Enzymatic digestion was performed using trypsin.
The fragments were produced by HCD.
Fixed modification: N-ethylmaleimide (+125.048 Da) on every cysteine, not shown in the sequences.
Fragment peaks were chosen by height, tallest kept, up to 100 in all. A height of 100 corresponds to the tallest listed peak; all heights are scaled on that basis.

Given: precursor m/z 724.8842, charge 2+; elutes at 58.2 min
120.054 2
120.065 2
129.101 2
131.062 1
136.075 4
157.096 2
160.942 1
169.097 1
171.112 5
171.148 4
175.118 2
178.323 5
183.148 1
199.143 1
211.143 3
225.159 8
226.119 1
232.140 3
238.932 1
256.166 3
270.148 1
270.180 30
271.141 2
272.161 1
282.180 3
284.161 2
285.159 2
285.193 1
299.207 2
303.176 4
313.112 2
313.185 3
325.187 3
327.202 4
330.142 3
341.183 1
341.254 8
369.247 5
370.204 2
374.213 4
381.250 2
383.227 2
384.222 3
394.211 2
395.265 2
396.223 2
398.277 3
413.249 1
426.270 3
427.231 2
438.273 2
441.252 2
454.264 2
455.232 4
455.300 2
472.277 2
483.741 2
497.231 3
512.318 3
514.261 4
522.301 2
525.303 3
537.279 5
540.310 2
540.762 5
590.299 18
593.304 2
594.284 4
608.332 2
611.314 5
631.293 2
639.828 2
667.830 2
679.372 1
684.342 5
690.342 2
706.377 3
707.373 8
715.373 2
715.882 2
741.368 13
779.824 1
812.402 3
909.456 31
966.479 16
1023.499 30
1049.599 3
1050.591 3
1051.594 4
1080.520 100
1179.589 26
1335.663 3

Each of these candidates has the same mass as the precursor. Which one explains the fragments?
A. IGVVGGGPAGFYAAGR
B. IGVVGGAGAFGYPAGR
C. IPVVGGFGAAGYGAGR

IGVVGGGPAGFYAAGR, listed as A. Series b and y, matched ions: 24 for A, 16 for B and 5 for C.

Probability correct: 0.99
Ion assignments: 175.118 = y(1), 232.140 = y(2), 303.176 = y(3), 374.213 = y(4), 537.279 = y(5), 684.342 = y(6), 741.368 = y(7), 812.402 = y(8), 909.456 = y(9), 455.232 = y(9)^2+, 966.479 = y(10), 483.741 = y(10)^2+, 1023.499 = y(11), 1080.520 = y(12), 540.762 = y(12)^2+, 1179.589 = y(13), 590.299 = y(13)^2+, 639.828 = y(14)^2+, 1335.663 = y(15), 171.112 = b(2), 270.180 = b(3), 369.247 = b(4), 426.270 = b(5), 540.310 = b(7), 522.301 = b(7)-H2O, 341.254 = a(4), 398.277 = a(5), 512.318 = a(7), 715.882 = parent-H2O^2+, 129.101 = GV-CO internal, 157.096 = GV internal, 169.097 = PA internal, 171.148 = VV-CO internal, 199.143 = VV internal, 226.119 = GPA internal, 256.166 = GVV internal, 271.141 = VGGG internal, 313.185 = GVVG internal, 136.075 = immonium Y